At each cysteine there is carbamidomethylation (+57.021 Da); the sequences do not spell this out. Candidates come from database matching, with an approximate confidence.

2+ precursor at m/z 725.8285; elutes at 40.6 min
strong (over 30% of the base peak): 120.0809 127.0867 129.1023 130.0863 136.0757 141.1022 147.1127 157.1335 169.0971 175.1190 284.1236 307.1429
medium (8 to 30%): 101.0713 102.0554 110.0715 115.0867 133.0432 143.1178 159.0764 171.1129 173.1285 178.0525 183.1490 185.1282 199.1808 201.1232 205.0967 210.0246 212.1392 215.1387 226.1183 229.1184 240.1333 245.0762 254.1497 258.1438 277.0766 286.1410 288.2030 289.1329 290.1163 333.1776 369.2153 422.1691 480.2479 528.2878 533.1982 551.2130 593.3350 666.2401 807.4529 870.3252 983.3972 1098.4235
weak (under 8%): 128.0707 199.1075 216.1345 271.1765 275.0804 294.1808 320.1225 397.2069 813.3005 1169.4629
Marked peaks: 147.1127 is y1, 307.1429 is y2, 422.1691 is y3, 551.2130 is y4, 666.2401 is y5, 813.3005 is y6, 870.3252 is y7, 983.3972 is y8, 1098.4235 is y9, 1169.4629 is y10, 185.1282 is b2, 129.1023 is y1-H2O, 130.0863 is y1-NH3, 289.1329 is y2-H2O, 290.1163 is y2-NH3, 533.1982 is y4-H2O, 157.1335 is a2, 284.1236 is internal PAD, 286.1410 is internal DLG, 320.1225 is internal GFD, 397.2069 is internal IPAD, 102.0554 is imm. E, 120.0809 is imm. F, 133.0432 is imm. C(cam)
Top hit: AIPADLGFDEDCK [firm, 99%]
Modified residues: only the fixed ones
Molecular formula: C62H95N15O23S
Calculated mass: 1449.6446 Da
Share of listed intensity explained: 49%
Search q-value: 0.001
Cleavage: one end was not made by the enzyme

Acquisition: Digestion of the proteins employed trypsin. The technique used to fragment the peptides was HCD.